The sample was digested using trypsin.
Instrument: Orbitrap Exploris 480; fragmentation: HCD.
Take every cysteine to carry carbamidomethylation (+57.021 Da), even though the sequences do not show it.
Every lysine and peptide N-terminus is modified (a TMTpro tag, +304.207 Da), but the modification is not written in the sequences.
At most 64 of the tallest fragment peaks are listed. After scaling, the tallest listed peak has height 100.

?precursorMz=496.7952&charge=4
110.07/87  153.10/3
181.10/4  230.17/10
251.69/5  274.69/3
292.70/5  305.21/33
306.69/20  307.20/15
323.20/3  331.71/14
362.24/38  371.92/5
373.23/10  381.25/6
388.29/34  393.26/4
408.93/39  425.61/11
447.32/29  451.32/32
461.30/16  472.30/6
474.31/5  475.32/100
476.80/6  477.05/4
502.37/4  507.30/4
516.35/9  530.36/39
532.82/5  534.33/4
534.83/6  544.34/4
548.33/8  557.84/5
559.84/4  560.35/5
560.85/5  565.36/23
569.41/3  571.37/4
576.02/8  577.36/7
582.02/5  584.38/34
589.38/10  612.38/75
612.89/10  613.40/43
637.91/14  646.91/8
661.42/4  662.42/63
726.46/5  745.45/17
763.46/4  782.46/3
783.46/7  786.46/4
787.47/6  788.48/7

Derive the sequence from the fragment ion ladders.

The precursor ion (m/z 496.7952, charge 4+) has a neutral mass of 1983.152 Da.

Beginning at water plus a proton (19.018), read the y ions from the C-terminus:
y1 451.32: +432.30 = K(+304.21)
y2 565.36: +114.04 = N
y3 662.42: +97.06 = P
What is left from the last y ion to MH+: 1321.74 = an unassigned stretch

The b series is read from the N-terminus and starts from a proton (1.007):
b1 362.24: +361.23 = G with the terminal +304.21
b2 475.32: +113.08 = L/I
b3 612.38: +137.06 = H

From b 612.38, y 662.42 and the neutral mass: 710.37 = an unassigned stretch

That gives GLH<gap 710.37>PNK; these steps do not settle the rest. Mass does not tell L from I, so L stands for either.

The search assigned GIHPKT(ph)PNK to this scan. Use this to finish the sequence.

710.37 Da is PK(tmtpro)T(ph), whose residues add up to 710.369.
Calculated mass 1983.149 Da; observed 1983.152 Da.

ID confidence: 99%
Marked peaks: 110.07 is imm. H; 305.21 is cleaved tag; 306.69 is b3 2+; 323.20 is y3-NH3 2+; 331.71 is y3 2+; 362.24 is b1; 373.23 is y4-H3PO4 2+; 381.25 is b5 3+; 447.32 is a2; 451.32 is y1; 472.30 is prec-H3PO4 4+; 475.32 is b2; 502.37 is int. PK-CO; 530.36 is int. PK; 565.36 is y2; 571.37 is b5 2+; 584.38 is a3; 589.38 is y5-H3PO4 2+; 612.38 is b3; 612.89 is b6-H3PO4 2+; 637.91 is y6-H3PO4 2+; 661.42 is b7-H3PO4 2+; 662.42 is y3; 745.45 is y4-H3PO4